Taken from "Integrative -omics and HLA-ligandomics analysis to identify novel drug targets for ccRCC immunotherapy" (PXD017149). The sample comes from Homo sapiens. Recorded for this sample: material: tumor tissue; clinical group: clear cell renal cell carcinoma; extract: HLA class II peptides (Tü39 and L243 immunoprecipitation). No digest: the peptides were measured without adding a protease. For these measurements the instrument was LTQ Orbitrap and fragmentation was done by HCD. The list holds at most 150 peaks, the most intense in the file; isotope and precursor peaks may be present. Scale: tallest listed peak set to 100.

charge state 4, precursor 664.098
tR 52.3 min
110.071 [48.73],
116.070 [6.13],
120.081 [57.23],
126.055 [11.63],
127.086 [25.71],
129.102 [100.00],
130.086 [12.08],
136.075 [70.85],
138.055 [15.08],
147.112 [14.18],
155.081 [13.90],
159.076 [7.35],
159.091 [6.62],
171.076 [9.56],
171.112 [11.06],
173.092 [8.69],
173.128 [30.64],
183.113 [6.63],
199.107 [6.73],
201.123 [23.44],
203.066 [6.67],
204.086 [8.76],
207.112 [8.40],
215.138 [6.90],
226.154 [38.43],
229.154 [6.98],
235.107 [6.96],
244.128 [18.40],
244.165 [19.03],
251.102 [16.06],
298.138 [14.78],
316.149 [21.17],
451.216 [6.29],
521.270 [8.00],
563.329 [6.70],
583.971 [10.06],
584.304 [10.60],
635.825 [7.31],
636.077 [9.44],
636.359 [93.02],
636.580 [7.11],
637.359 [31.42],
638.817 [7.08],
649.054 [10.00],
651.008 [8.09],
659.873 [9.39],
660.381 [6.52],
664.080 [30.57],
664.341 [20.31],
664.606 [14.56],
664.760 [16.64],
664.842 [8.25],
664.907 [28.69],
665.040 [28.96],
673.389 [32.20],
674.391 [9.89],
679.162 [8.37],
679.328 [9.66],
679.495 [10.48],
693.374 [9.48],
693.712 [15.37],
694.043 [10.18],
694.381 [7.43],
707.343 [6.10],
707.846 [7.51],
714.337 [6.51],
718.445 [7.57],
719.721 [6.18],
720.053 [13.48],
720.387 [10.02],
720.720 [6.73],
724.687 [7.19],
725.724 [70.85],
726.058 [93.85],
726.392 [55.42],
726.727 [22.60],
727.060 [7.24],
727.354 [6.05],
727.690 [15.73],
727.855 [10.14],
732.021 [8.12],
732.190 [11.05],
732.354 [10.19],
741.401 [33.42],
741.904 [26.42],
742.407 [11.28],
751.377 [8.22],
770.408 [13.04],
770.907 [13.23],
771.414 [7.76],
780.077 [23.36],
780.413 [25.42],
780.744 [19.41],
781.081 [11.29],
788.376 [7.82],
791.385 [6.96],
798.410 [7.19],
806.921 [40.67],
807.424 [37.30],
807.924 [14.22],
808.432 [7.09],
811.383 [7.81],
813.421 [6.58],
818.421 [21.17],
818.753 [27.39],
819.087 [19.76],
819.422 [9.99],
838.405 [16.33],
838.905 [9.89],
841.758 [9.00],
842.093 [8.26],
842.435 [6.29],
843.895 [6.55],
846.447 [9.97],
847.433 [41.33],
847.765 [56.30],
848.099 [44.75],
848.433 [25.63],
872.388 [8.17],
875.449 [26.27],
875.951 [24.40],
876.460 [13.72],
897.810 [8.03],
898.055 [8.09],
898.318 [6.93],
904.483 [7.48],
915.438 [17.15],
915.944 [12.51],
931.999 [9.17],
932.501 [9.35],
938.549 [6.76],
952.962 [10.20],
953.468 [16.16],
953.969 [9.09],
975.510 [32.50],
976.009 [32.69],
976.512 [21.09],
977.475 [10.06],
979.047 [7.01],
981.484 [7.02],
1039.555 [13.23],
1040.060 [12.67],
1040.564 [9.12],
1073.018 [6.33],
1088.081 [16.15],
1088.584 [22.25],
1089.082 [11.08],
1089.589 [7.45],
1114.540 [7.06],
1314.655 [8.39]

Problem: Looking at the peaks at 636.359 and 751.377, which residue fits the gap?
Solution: The separation is 115.018, consistent with aspartate (D) at residue mass 115.027.

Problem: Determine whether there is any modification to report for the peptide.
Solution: Modifications to report: none.

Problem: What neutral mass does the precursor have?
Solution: 2652.363 Da, where the mass equals 4 times (m/z − 1.00728).

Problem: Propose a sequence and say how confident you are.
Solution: LSDYPKSLHMYANRLLDHRVPQ
How sure: confident
Also possible: none in contention

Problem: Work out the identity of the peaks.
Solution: {"244.128": "y2", "636.359": "y5", "751.377": "y6", "659.873": "y11 2+", "741.401": "y12 2+", "806.921": "y13 2+", "875.449": "y14 2+", "583.971": "y14 3+", "931.999": "y15 2+", "975.510": "y16 2+", "1039.555": "y17 2+", "693.374": "y17 3+", "1088.081": "y18 2+", "725.724": "y18 3+", "780.077": "y19 3+", "818.421": "y20 3+", "847.433": "y21 3+", "635.825": "y21 4+", "201.123": "b2", "316.149": "b3", "791.385": "b7", "904.483": "b8", "521.270": "b9 2+", "846.447": "y7-H2O", "798.410": "y13-NH3 2+", "183.113": "b2-H2O", "298.138": "b3-H2O", "173.128": "a2", "203.066": "internal SD", "207.112": "internal YA-CO", "226.154": "internal PK", "235.107": "internal YA", "563.329": "internal PKSLH", "110.071": "imm. H", "136.075": "imm. Y", "584.304": "y14 3+ isotope", "636.077": "y21 4+ isotope", "637.359": "y5 isotope", "660.381": "y11 2+ isotope", "693.712": "y17 3+ isotope", "694.043": "y17 3+ 2nd isotope", "694.381": "y17 3+ 3rd isotope", "726.058": "y18 3+ isotope", "726.392": "y18 3+ 2nd isotope", "726.727": "y18 3+ 3rd isotope", "741.904": "y12 2+ isotope", "742.407": "y12 2+ 2nd isotope", "780.413": "y19 3+ isotope", "780.744": "y19 3+ 2nd isotope", "781.081": "y19 3+ 3rd isotope", "807.424": "y13 2+ isotope", "807.924": "y13 2+ 2nd isotope", "808.432": "y13 2+ 3rd isotope", "818.753": "y20 3+ isotope", "819.087": "y20 3+ 2nd isotope", "819.422": "y20 3+ 3rd isotope", "847.765": "y21 3+ isotope", "848.099": "y21 3+ 2nd isotope", "848.433": "y21 3+ 3rd isotope", "875.951": "y14 2+ isotope", "876.460": "y14 2+ 2nd isotope", "932.501": "y15 2+ isotope", "976.009": "y16 2+ isotope", "976.512": "y16 2+ 2nd isotope", "1040.060": "y17 2+ isotope", "1040.564": "y17 2+ 2nd isotope", "1088.584": "y18 2+ isotope", "1089.082": "y18 2+ 2nd isotope", "1089.589": "y18 2+ 3rd isotope"}